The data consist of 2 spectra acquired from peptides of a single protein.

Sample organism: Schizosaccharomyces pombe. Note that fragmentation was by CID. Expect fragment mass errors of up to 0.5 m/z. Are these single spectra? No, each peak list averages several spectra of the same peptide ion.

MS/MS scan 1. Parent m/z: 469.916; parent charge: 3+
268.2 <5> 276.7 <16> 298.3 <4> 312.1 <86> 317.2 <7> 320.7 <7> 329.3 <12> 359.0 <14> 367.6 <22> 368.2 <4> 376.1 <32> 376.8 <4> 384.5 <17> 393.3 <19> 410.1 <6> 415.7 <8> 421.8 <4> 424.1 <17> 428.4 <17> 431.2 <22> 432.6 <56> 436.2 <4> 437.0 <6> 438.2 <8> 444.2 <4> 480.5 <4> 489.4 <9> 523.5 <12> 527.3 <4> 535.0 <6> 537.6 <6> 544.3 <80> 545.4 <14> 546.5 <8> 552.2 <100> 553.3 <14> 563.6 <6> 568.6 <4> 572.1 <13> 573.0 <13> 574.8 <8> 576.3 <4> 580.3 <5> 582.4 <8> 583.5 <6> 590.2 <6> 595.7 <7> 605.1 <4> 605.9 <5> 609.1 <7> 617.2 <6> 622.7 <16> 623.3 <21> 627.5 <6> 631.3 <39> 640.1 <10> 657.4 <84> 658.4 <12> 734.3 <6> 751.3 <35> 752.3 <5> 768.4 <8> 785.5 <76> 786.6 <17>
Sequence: HDANNAQLLNGLK - almost certain
Assignments: b5^2+ at 276.7, b6^2+ at 312.1, y3 at 317.2, y6^2+ at 329.3, b7^2+ at 376.1, y7^2+ at 393.3, y4 at 431.2, b8^2+ at 432.6, b4 at 438.2, b9^2+ at 489.4, y5-17 at 527.3, y5 at 544.3, y5 isotope at 545.4, b5 at 552.2, b5 isotope at 553.3, b11^2+ at 574.8, b6 at 623.3, b12^2+ at 631.3, y6 at 657.4, y6 isotope at 658.4, b7 at 751.3, b7 isotope at 752.3, y7-17 at 768.4, y7 at 785.5, y7 isotope at 786.6

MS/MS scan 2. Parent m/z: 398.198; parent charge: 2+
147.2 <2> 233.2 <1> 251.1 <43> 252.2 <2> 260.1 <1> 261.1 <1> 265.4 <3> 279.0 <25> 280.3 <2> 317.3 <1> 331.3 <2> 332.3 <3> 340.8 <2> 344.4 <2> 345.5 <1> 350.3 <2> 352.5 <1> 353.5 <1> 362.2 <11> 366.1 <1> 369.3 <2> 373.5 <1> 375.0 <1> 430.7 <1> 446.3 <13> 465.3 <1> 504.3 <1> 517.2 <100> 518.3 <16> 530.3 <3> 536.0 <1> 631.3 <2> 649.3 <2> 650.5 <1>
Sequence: DYADALK - almost certain
Assignments: a2 at 251.1, b2 at 279.0, y3 at 331.3, b3-18 at 332.3, y4 at 446.3, y5 at 517.2, b6-18 at 631.3

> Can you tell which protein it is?
Heat shock protein sti1 homolog (sti1, Q9USI5).

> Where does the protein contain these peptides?
DYADALK (51-57), HDANNAQLLNGLK (99-111).

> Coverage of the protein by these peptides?
They cover 20 of 591 residues (3%).